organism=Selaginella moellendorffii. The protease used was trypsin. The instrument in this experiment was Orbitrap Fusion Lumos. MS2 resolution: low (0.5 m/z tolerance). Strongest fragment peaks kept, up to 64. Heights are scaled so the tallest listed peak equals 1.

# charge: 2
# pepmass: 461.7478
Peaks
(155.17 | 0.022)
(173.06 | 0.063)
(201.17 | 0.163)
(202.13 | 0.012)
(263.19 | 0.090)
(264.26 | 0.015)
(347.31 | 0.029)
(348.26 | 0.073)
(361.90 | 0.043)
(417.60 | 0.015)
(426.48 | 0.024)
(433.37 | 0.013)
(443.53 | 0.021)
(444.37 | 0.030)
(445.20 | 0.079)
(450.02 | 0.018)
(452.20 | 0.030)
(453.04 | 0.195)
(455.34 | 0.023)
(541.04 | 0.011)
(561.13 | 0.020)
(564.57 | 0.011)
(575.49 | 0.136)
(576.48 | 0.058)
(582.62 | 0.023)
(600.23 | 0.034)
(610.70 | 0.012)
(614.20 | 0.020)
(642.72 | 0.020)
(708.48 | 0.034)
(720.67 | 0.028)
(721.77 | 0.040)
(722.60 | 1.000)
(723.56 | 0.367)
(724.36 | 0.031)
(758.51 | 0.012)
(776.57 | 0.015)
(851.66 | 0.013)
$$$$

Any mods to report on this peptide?
None.

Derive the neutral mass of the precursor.
Computed: 921.481 Da. Method: (m/z − 1.00728) × 2.

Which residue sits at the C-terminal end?
Lysine [K].

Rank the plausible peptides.
AEFLDSIK - 99%

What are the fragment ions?
y3+	347.31
y5+	575.49
y6+	722.60
y6++	361.90
y7++	426.48
b2+	201.17
b3+	348.26
y4-H2O+	444.37
b7-H2O+	758.51
a2+	173.06
p-H2O++	453.04
y6+ isotope	723.56